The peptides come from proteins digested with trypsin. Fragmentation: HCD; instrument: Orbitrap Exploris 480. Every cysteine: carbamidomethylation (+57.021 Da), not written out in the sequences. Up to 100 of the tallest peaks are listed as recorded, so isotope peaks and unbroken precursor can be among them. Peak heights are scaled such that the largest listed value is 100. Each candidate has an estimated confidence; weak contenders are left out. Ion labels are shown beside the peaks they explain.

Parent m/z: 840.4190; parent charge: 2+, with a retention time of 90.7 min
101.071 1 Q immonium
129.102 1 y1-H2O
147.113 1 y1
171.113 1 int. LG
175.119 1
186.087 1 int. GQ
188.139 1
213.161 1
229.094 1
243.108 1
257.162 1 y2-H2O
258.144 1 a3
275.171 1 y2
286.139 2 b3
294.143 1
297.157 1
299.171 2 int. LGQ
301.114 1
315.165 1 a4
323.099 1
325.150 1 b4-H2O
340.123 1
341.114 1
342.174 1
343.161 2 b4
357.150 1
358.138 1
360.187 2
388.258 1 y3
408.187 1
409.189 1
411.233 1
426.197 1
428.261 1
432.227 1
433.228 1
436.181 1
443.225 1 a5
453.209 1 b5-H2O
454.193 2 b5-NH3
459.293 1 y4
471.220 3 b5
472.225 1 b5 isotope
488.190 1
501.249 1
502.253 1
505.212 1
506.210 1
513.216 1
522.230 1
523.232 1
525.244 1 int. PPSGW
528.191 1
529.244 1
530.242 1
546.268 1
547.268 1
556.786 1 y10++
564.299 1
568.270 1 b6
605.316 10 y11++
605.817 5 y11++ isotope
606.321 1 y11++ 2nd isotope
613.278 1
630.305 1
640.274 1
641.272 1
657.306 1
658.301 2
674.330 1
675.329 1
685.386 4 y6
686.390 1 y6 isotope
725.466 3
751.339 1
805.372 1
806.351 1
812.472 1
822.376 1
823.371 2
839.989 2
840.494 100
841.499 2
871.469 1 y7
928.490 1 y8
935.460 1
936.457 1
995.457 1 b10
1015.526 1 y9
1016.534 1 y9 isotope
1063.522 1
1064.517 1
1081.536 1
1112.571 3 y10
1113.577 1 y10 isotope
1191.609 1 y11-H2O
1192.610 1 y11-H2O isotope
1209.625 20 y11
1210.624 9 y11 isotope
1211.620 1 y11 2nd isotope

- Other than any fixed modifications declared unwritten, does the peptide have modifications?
  Negative.

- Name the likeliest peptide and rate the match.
  1. GDLGQPPSGWPEALQK: very high, 99%

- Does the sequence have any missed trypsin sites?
  Zero.

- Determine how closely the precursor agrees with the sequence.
  Error -4.8 ppm vs. calculated m/z 840.4230.

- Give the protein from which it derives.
  Pyruvate carboxylase (RL4638, Q1MAB7, Rhizobium johnstonii), residues 924 to 939 (other genes whose proteins hold it: 9).

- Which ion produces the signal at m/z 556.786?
  m/z 556.786 corresponds to y10++, i.e. the last 10 residues (PSGWPEALQK), charge 2+.